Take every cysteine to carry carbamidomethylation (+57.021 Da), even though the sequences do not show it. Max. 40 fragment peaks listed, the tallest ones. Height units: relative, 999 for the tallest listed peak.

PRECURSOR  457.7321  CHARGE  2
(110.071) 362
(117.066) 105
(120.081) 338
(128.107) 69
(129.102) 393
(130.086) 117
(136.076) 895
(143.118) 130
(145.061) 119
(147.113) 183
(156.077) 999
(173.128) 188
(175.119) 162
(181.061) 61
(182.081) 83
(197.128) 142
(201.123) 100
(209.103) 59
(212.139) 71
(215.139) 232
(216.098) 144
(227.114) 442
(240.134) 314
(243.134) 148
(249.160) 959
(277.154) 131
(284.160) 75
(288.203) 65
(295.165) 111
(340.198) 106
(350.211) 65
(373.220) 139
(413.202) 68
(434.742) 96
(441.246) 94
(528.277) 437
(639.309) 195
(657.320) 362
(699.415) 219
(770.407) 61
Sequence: GSLESTLAH
Certainty: 99%
Other contenders: n/a
Chemical formula: C38H63N11O15
Monoisotopic mass: 913.4505 Da
Mass error: -0.9 ppm
Share of listed intensity explained: 40%
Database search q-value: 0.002
Protein: Peripherin-2 (PRPH2, P17810)
Location: 124-132
Organism: Bos taurus
Interpreted peaks:
156.08 → y1
227.11 → y2
528.28 → y5
110.07 → H immonium
657.32 → y6
240.13 → b3-H2O
639.31 → y6-H2O
145.06 → b2
340.20 → y3
117.07 → a2
441.25 → y4
770.41 → y7
209.10 → y2-H2O

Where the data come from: The sample analysed here came from Bos taurus. Sample conditions: material: rod outer segment membranes. Digest: trypsin. Setup: Orbitrap Exploris 480, HCD.